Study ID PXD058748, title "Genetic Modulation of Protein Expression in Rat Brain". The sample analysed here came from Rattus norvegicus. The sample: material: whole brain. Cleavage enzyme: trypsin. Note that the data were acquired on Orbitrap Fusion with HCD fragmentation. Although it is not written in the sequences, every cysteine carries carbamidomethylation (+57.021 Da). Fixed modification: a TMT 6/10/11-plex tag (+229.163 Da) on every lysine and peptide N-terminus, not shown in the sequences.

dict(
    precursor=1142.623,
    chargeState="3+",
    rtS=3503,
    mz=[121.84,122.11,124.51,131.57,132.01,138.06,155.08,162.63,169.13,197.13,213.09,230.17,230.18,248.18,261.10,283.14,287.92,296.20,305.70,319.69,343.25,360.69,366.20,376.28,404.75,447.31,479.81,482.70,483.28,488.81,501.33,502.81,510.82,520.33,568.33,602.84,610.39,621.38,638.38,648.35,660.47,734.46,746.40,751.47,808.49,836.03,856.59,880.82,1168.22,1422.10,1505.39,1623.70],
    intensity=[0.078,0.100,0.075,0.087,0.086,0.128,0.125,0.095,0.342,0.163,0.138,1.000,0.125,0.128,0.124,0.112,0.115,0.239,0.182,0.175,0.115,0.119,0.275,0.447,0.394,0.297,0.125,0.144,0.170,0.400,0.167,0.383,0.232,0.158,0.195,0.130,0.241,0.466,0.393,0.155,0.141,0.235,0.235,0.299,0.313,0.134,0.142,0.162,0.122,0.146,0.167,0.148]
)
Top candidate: LTGHLGPVMCLTVDQISNGQDLIITGSK (confidence 0.90)
Mods: only the fixed ones; Formula: C143[13C]8H255N37[15N]2O46S2; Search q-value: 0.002; Protein match: Kinesin-like protein KIF21A (Kif21a, D3ZCG2); Taxon: Rattus norvegicus; Neutral mass: 3424.847 Da
Annotated peaks:
230.17  cleaved tag
621.38  y4
376.28  y1
404.75  b6^2
638.38  b4
502.81  b8^2
808.49  b6
751.47  b5
610.39  a4
746.40  b12-18^2
734.46  y5
568.33  b9^2
319.69  b4^2
501.33  b3
520.33  y3
648.35  b10^2
343.25  b1